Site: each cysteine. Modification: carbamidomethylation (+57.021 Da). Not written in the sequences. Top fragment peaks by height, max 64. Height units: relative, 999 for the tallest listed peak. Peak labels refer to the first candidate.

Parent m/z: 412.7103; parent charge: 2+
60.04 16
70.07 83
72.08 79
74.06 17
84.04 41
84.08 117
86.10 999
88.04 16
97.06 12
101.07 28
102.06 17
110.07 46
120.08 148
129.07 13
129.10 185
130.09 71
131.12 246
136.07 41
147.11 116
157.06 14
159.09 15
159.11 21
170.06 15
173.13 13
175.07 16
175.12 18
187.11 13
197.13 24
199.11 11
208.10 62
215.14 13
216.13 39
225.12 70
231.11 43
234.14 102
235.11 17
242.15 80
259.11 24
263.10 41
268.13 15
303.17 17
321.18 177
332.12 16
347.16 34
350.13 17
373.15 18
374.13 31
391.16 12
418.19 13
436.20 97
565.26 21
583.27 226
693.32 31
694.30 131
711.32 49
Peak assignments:
mz,ion
147.11,y1
234.14,y2
321.18,y3
436.20,y4
583.27,y5
711.32,y6
242.15,b2
129.10,y1-H2O
130.09,y1-NH3
216.13,y2-H2O
303.17,y3-H2O
418.19,y4-H2O
565.26,y5-H2O
693.32,y6-H2O
694.30,y6-NH3
347.16,y6-H2O^2
225.12,b2-NH3
157.06,int SS-H2O
175.07,int SS
235.11,int FD-CO
263.10,int FD
332.12,int FDS-H2O
350.13,int FDS
391.16,int QFD
60.04,imm S
84.04,imm Q-NH3
84.08,imm K-NH3
86.10,imm L/I
88.04,imm D
101.07,imm Q
120.08,imm F
Best match: LQFDSSK [0.99]
Modifications: none | Formula: C36H57N9O13 | Calculated mass: 823.4076 Da | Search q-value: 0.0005 | From protein: NAP1L1 (MEDL_5331, A0A8S3Q040) | Protein's organism: Mytilus edulis | Precursor neutral mass: 823.406 Da | Residues the ladder does not order: none

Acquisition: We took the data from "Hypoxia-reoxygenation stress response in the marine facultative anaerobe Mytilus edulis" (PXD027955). Source organism: Mytilus edulis. Sample conditions: material: digestive gland mitochondria; extract: phosphoprotein enrichment; treatment: hypoxia-reoxygenation (10 min anoxia, 15 min reoxygenation). The peptides result from digestion with trypsin. Instrument for these spectra: Q Exactive.